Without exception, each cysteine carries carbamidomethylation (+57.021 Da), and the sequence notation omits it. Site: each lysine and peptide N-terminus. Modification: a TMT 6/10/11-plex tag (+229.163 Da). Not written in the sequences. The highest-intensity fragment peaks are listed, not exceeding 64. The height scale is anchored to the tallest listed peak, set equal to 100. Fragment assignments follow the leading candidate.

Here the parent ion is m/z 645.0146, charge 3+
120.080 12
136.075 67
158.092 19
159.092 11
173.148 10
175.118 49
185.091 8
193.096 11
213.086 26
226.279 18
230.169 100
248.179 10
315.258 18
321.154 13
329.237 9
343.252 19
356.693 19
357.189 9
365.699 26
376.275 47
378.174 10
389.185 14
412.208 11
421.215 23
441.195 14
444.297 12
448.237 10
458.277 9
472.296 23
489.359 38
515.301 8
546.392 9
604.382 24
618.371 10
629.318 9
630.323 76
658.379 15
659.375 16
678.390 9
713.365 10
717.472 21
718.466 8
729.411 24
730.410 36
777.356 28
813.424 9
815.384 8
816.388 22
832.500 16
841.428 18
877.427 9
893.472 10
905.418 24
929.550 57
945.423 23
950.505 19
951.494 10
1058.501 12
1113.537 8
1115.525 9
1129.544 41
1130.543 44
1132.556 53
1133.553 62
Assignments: 376.275 (y1), 489.359 (y2), 604.382 (y3), 717.472 (y4), 832.500 (y5), 929.550 (y6), 329.237 (b1), 458.277 (b2), 515.301 (b3), 630.323 (b4), 777.356 (b5), 905.418 (b6), 713.365 (b5-CH4SO), 841.428 (b6-CH4SO), 877.427 (a6), 441.195 (internal PDLD), 230.169 (intact tag)
Potential peptides:
1) VEGDM[Oxidation]QVPDLDIK, almost certain, 99%
Modifications: oxidation on M5
Matched intensity: 36%
Cleavages seen: 12 of 12
Species: Homo sapiens
Observed mass: 1932.022 Da
Order taken from the database: none

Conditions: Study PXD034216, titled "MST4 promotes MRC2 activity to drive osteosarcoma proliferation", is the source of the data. The origin of the sample is Homo sapiens. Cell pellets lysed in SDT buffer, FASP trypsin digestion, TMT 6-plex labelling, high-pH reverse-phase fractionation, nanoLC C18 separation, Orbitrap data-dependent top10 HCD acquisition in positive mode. Digested with trypsin. Mass spectrometer Orbitrap Fusion, fragmentation HCD.